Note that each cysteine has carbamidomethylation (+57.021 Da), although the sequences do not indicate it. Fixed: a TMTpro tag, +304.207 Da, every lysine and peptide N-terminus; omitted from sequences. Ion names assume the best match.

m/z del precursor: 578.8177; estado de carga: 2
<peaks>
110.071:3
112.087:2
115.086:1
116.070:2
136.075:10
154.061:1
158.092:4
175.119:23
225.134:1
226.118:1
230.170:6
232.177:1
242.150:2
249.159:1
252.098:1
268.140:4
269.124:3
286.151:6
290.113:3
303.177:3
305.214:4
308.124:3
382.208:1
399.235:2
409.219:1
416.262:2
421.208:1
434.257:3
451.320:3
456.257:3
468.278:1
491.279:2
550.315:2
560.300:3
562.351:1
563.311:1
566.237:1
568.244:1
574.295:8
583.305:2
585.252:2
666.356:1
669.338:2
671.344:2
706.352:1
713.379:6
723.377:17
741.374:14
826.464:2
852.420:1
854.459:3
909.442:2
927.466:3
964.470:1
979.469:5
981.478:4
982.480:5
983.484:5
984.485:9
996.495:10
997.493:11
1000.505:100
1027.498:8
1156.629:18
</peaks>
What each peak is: immonium R-NH3 (112.087) | immonium Y (136.075) | y1-NH3 (158.092) | y1 (175.119) | y2-NH3 (286.151) | internal GSY-H2O (290.113) | y2 (303.177) | tag ion (305.214) | internal GSY (308.124) | y3-NH3 (399.235) | y3 (416.262) | internal GSYI (421.208) | b1 (434.257) | b2 (491.279) | a3 (550.315) | b3-H2O (560.300) | y5 (666.356) | y6-NH3 (706.352) | a4 (713.379) | y6 (723.377) | b4 (741.374) | a5 (826.464) | b5 (854.459) | p (1156.629)
Leading candidate: EGSYIQR (confidence 0.99)
Mods: only the fixed ones; Chemical formula: C44[13C]7H82N12[15N]2O16; Calculated mass: 1155.6209 Da; Precursor mass error: -0.0 ppm; Matched intensity: 38%; Cleavages seen: 5 of 6; Protein match: General vesicular transport factor p115 (Uso1, Q9Z1Z0); Position in protein: 252-258; Protein's organism: Mus musculus; Order not shown by the fragments: S3-Y4

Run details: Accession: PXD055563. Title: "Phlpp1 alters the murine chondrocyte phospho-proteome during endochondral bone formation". The analysed material came from Mus musculus. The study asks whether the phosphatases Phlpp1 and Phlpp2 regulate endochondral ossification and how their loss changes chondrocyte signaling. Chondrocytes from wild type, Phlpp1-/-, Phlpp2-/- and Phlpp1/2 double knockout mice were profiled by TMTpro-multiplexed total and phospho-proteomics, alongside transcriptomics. The proteins underwent trypsin digestion. Instrument | Orbitrap Fusion Lumos.